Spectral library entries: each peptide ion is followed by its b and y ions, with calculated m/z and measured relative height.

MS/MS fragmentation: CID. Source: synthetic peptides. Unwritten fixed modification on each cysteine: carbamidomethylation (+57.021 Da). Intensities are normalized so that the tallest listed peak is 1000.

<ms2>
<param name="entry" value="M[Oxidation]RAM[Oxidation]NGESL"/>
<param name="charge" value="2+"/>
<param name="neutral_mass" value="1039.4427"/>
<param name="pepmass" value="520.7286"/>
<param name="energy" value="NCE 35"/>
<mz_array>219.134 304.144 347.144 348.177 375.181 405.198 411.665 447.211 455.181 636.259 666.276 693.281 737.313 822.323 909.355</mz_array>
<intensity_array>460 60 30 20 40 30 190 380 1000 90 20 60 50 890 80</intensity_array>
<ion>"y2" "b2" "b6^2" "y3" "b3" "y4" "b7^2" "y8^2" "b8^2" "b5" "y6" "b6" "y7" "b7" "b8"</ion>
</ms2>

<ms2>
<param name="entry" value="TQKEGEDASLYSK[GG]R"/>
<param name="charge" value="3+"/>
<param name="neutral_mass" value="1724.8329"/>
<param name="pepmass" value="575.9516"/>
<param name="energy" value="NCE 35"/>
<mz_array>175.119 230.114 334.180 358.208 390.722 394.675 417.257 430.193 434.238 469.756 473.709 487.251 504.289 527.270 530.251 544.273 611.783 620.302 655.299 667.352 673.315 684.823 748.871 776.368 780.436 788.342 812.900 859.379 867.468 938.505 946.411 1059.495</mz_array>
<intensity_array>20 50 130 20 100 30 120 60 100 110 120 30 620 30 110 10 70 30 40 1000 30 50 320 40 160 60 20 60 70 10 100 70</intensity_array>
<ion>"y1" "b2" "y4^2" "b3" "y5^2" "b7^2" "y2" "b8^2" "y6^2" "y7^2" "b9^2" "b4" "y3" "y8^2" "b10^2" "b5" "b11^2" "y10^2" "b12^2" "y4" "b6" "y11^2" "y12^2" "b13^2" "y5" "b7" "y13^2" "b8" "y6" "y7" "b9" "b10"</ion>
</ms2>

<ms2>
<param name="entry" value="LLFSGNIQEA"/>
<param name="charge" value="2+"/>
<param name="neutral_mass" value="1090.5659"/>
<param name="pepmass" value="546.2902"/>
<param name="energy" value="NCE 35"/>
<mz_array>219.098 518.297 873.483 1002.525</mz_array>
<intensity_array>500 1000 1000 500</intensity_array>
<ion>"y2" "b5" "b8" "b9"</ion>
</ms2>

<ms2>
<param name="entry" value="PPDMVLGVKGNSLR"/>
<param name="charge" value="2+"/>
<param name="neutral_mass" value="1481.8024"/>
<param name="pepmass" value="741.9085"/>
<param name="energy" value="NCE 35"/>
<mz_array>288.203 310.140 375.235 387.235 415.746 441.180 469.262 472.288 489.278 497.773 521.822 540.249 546.299 554.795 587.342 598.311 644.856 653.333 674.394 693.382 710.354 773.463 809.423 830.484 937.518 943.568 994.539 1042.637 1108.582 1173.677 1288.704 1308.698 1385.757</mz_array>
<intensity_array>56 278 28 56 56 333 83 167 111 28 56 333 444 83 222 28 417 389 528 1000 556 194 306 1000 139 917 83 222 56 278 83 139 111</intensity_array>
<ion>"y2" "b3" "y3" "y7^2" "y8^2" "b4" "b9^2" "y9^2" "y4" "b10^2" "y10^2" "b5" "y5" "b11^2" "y11^2" "b12^2" "y12^2" "b6" "y6" "y13^2" "b7" "y7" "b8" "y8" "b9" "y9" "b10" "y10" "b11" "y11" "y12" "b13" "y13"</ion>
</ms2>

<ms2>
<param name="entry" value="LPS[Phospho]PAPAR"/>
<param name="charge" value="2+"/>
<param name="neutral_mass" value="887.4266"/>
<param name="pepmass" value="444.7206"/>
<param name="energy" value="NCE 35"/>
<mz_array>175.119 211.144 246.156 256.153 339.652 343.209 378.142 388.179 414.246 475.195 511.299 546.232 643.285 678.297 714.322 775.350</mz_array>
<intensity_array>50 170 60 30 150 290 360 1000 170 10 630 80 30 210 40 50</intensity_array>
<ion>"y1" "b2" "y2" "y5^2" "y6^2" "y3" "b3" "y7^2" "y4" "b4" "y5" "b5" "b6" "y6" "b7" "y7"</ion>
</ms2>

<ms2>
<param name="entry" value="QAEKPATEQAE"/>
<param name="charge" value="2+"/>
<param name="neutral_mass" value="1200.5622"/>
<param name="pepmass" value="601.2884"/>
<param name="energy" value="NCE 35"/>
<mz_array>200.103 219.098 329.146 347.156 428.214 437.219 457.241 476.199 492.243 501.741 527.762 554.293 577.246 625.330 726.378 745.336 855.421 873.431 983.479 1002.474 1054.516 1073.511</mz_array>
<intensity_array>60 230 100 100 40 120 30 130 250 50 1000 140 290 100 160 530 150 140 170 140 40 20</intensity_array>
<ion>"b2" "y2" "b3" "y3" "b8^2" "y8^2" "b4" "y4" "b9^2" "y9^2" "b10^2" "b5" "y5" "b6" "b7" "y7" "b8" "y8" "b9" "y9" "b10" "y10"</ion>
</ms2>

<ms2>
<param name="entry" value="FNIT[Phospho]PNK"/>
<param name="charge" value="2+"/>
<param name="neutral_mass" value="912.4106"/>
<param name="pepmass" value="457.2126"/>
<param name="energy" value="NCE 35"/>
<mz_array>147.113 261.156 262.119 358.208 375.203 383.678 539.223 556.217 652.307 653.269 766.349 767.312</mz_array>
<intensity_array>70 100 780 370 150 50 370 80 1000 190 210 90</intensity_array>
<ion>"y1" "y2" "b2" "y3" "b3" "y6^2" "y4" "b4" "y5" "b5" "y6" "b6"</ion>
</ms2>

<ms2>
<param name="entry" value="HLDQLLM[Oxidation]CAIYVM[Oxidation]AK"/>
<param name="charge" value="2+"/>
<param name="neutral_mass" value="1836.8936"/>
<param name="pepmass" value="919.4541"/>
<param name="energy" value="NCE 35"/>
<mz_array>365.185 366.177 464.254 494.236 514.239 549.757 559.756 606.299 607.320 616.298 627.317 672.840 687.831 720.404 736.869 740.401 794.383 810.883 811.438 846.401 850.925 867.439 971.469 1027.470 1098.507 1118.504 1211.591 1231.588 1344.672 1374.654 1472.731 1473.723 1587.758 1620.758 1691.795</mz_array>
<intensity_array>947 368 474 263 158 211 53 316 526 158 895 105 105 579 368 368 158 316 421 474 158 316 368 158 263 526 1000 579 158 211 211 790 579 263 211</intensity_array>
<ion>"y3" "b3" "y4" "b4" "b8^2" "b9^2" "y9^2" "b10^2" "b5" "y10^2" "y5" "y11^2" "b11^2" "b6" "y12^2" "y6" "y13^2" "b13^2" "y7" "b14^2" "y14^2" "b7" "y8" "b8" "b9" "y9" "b10" "y10" "y11" "b11" "y12" "b12" "y13" "b13" "b14"</ion>
</ms2>